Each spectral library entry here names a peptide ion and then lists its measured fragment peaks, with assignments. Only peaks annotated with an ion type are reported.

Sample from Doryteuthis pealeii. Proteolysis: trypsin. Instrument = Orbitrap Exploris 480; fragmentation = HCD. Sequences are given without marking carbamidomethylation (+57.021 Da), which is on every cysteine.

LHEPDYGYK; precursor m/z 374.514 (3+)
129.102 38 y1-H2O
130.086 33 y1-NH3
136.076 100 immonium Y
147.113 56 y1
193.097 10 YG-CO internal
221.092 2 YG internal
223.155 4 a2
239.114 3 HE-CO internal
249.099 2 HE-H2O internal
251.150 25 b2
267.108 5 HE internal
310.176 13 y2
362.183 3 b3-H2O
367.198 16 y3
380.193 26 b3
530.261 7 y4
592.273 4 b5
Probability: 99%

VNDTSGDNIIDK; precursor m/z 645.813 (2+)
147.113 100 y1
186.124 14 a2
197.092 20 b2-NH3
214.119 37 b2
262.140 37 y2
311.135 29 b3-H2O
329.146 26 b3
375.224 27 y3
602.351 14 y5
774.400 34 y7
861.431 55 y8
962.479 33 y9
1077.506 36 y10
1191.540 13 y11
Probability: 99%

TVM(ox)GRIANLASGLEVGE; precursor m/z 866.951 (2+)
157.097 18 VG internal
171.113 31 GL internal
173.129 56 a2
183.113 22 b2-H2O
187.072 27 y2-H2O
201.124 58 b2
205.082 84 y2
215.139 36 LE-CO internal
229.118 26 EV internal
243.134 51 LE internal
258.145 42 SGL internal
300.156 22 GLE internal
304.151 34 y3
387.190 31 SGLE internal
430.228 28 b8^2
486.768 70 b9^2
522.289 32 b10^2
556.800 21 b11-H2O^2
585.309 40 b12-H2O^2
594.315 29 b12^2
745.403 27 b7
859.448 53 b8
944.534 32 a9
972.530 44 b9
1015.574 21 a10
1043.567 94 b10
1123.625 22 b12-CH4SO
1130.603 34 b11
1187.621 100 b12
1272.712 18 a13
1300.714 29 b13
1365.750 44 b14-CH4SO
1385.739 18 y14
1429.750 55 b14
Probability: 99%

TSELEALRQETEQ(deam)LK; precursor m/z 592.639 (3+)
161.092 100 a2
171.077 46 b2-H2O
189.087 64 b2
242.187 11 y2-H2O
260.197 73 y2
300.119 32 b3-H2O
318.129 11 b3
371.230 16 y3-H2O
389.242 11 y3
608.832 27 y10^2
619.332 10 y5
673.352 40 y11^2
729.894 46 y12^2
785.410 9 y13-H2O^2
785.911 14 y13-H2O^2+i
794.416 39 y13^2
828.926 10 y14-H2O^2
837.930 30 y14^2
Probability: 98%